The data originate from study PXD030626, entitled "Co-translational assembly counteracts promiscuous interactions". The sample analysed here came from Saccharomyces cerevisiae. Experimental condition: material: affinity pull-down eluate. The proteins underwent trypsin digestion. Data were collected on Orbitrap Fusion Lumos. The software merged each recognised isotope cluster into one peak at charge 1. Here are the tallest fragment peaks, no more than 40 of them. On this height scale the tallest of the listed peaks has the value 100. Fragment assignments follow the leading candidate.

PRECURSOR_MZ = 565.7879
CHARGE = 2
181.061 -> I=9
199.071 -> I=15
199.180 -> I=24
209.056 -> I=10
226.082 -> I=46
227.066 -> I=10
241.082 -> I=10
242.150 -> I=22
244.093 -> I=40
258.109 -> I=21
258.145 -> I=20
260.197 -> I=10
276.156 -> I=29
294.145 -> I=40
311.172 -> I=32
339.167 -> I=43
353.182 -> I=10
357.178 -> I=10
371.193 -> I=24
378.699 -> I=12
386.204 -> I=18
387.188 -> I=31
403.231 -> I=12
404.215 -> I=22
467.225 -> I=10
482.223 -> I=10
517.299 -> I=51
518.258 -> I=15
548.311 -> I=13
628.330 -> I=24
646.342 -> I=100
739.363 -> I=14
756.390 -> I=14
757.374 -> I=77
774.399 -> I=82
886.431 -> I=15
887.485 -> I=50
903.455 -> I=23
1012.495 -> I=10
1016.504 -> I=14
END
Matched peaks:
y5: 646.34
y6: 774.40
y6-NH3: 757.37
y4: 517.30
y7: 887.49
b2-H2O: 226.08
b3-H2O: 339.17
b2: 244.09
y3-NH3: 387.19
y2: 276.16
y5-H2O: 628.33
int LQE: 371.19
int LQ: 242.15
y3: 404.22
int QE: 258.11
y2-H2O: 258.15
y3-H2O: 386.20
y6-H2O: 756.39
y6-H2O++: 378.70
b3: 357.18
b2-NH3: 227.07
int LQE-H2O: 353.18
b4-H2O: 467.23
Potential peptides:
1. ENLQELQEK (99%)
PTMs: none | Theoretical neutral mass: 1129.5615 Da | Share of listed intensity explained: 74% | Bond coverage: 6 of 8 | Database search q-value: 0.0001 | Protein match: Golgin IMH1 (IMH1, Q06704) | Location: 327-335 | Organism: Saccharomyces cerevisiae | Residues whose order the peaks leave open: E1-N2, E8-K9